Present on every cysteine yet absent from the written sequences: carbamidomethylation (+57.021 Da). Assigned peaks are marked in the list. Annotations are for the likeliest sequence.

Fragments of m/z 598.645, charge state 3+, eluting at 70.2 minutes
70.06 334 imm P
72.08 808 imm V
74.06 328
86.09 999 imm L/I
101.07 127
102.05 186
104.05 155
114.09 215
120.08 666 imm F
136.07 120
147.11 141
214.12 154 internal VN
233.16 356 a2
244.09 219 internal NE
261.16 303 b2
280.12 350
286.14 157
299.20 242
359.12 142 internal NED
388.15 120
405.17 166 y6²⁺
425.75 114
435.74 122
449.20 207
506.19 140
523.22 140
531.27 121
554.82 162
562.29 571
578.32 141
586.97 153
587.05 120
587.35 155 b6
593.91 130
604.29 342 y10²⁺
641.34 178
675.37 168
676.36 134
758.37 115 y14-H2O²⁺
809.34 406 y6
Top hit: IFVGGIPTTVNEDEFR
Reliability: weak
Other candidates: nothing close
Likely interfering peptide: LGDYLIDQNF [z=2] - b3 = 286.14; b4 = 449.20; y4 = 523.22; b5 = 562.29; b6 = 675.37

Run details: The material is from Morus alba. Conditions of this sample: material: suspension culture cells; extract: total protein, phenol extraction, tryptic digest. Digest: trypsin. Fragment spectra were generated by CID and measured on 6550 iFunnel Q-TOF LC/MS.